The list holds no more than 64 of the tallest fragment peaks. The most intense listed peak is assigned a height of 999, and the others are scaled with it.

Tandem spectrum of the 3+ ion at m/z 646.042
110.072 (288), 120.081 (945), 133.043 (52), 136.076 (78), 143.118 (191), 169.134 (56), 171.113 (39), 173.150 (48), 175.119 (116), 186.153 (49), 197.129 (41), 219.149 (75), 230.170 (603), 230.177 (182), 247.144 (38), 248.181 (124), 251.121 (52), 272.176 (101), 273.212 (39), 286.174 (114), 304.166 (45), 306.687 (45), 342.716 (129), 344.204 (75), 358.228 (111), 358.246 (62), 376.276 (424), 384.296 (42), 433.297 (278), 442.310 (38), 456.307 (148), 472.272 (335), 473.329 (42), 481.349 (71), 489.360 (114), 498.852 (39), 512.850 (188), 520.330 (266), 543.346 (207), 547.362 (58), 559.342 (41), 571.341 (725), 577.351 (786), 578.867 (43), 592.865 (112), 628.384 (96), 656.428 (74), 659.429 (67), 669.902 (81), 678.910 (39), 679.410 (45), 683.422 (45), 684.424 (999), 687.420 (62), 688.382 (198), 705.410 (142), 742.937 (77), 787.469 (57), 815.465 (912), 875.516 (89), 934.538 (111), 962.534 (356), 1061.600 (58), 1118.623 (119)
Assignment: [TMT6plex]-QNVIMFVGLQGSGK[TMT6plex]
Estimated confidence: almost certain, 99%
Share of listed intensity explained: 74%
Backbone bonds with an ion: 13 of 13
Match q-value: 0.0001
Source protein: Signal recognition particle subunit SRP54 (SRP54, P61011)
Residues: 101-114
Taxon: Homo sapiens
Order taken from the database: none
Peak annotations: immonium F = 120.081, int GL-CO = 143.118, int GL = 171.113, int FV-CO = 219.149, tag ion = 230.170, int FV = 247.144, int FVG = 304.166, y5-H2O^2 = 344.204, b1 = 358.228, y1 = 376.276, y2 = 433.297, b2 = 472.272, y3 = 520.330, a3 = 543.346, y4-H2O = 559.342, b3 = 571.341, y4 = 577.351, a4 = 656.428, b4 = 684.424, y5-NH3 = 688.382, y5 = 705.410, a5 = 787.469, b5 = 815.465, y7 = 875.516, a6 = 934.538, b6 = 962.534, b7 = 1061.600, b8 = 1118.623

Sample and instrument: Sample species: Homo sapiens. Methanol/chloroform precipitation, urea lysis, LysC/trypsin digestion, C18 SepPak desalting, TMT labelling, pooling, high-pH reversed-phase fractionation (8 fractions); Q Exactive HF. Sample details: run type: fraction series; material: cells; fraction: 8. Digest: trypsin. Tandem mass spectra were obtained on Q Exactive HF by means of HCD fragmentation.